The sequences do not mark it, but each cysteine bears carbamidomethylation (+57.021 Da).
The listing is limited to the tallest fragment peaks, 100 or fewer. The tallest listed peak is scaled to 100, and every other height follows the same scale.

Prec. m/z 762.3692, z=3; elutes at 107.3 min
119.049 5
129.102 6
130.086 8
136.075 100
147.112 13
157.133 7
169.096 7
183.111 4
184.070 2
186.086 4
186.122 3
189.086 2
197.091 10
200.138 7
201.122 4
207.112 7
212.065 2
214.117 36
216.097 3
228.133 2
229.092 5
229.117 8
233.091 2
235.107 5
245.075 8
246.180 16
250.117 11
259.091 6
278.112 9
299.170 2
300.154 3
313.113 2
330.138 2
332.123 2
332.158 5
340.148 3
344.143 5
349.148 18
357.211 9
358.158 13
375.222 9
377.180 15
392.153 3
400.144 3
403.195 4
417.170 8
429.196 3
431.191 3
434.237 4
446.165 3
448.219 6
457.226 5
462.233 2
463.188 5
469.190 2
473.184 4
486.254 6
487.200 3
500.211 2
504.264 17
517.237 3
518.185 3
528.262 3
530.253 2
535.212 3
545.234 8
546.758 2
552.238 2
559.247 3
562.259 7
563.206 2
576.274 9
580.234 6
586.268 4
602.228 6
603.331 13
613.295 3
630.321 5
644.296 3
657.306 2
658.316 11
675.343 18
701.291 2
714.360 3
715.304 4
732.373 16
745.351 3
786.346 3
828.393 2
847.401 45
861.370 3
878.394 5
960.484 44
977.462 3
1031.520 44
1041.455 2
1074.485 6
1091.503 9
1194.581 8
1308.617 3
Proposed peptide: VNYANISTNNYALDEVEEVK (99%)
Matched intensity: 83%
Neutral mass: 2284.086 Da
Annotated peaks:
129.102,y1-H2O
130.086,y1-NH3
136.075,immonium Y
147.112,y1
183.111,int IS-H2O
186.086,int AN
186.122,a2
189.086,int ST
197.091,b2-NH3
200.138,int NI-CO
201.122,int IS
207.112,int YA-CO
214.117,b2
216.097,int TN
228.133,int NI
229.092,int NN
229.117,int LD
235.107,int YA
245.075,int DE
246.180,y2
250.117,int NY-CO
259.091,int EE
278.112,int NY
299.170,int ANI
300.154,int ALD
330.138,int TNN
340.148,int LDE-H2O
344.143,int DEV
349.148,int NYA
357.211,y3-H2O
358.158,int LDE
375.222,y3
377.180,b3
392.153,int NNY
417.170,int STNN
429.196,int ALDE
431.191,b4-NH3
448.219,b4
457.226,int LDEV
462.233,int YANI
463.188,int NYAN
473.184,int DEVE
486.254,y4-H2O
487.200,int EVEE
504.264,y4
545.234,b5-NH3
562.259,b5
603.331,y5
658.316,b6-NH3
675.343,b6
714.360,y6-H2O
732.373,y6
745.351,b7-NH3
847.401,y7
960.484,y8
977.462,b9
1031.520,y9
1074.485,b10-NH3
1091.503,b10
1194.581,y10
1308.617,y11

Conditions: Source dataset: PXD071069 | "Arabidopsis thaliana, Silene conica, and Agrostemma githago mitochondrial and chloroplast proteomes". Sample conditions: organism: Arabidopsis thaliana; strain: Col-0; material: purified chloroplasts from rosette leaves; time: about 9 weeks after sowing; medium: potting mix, short day (10 h light); extract: PreOmics iST lysis, S-trap tryptic digest. Digestion: trypsin. The peptide ions were fragmented by HCD; the mass spectrometer was Q Exactive HF.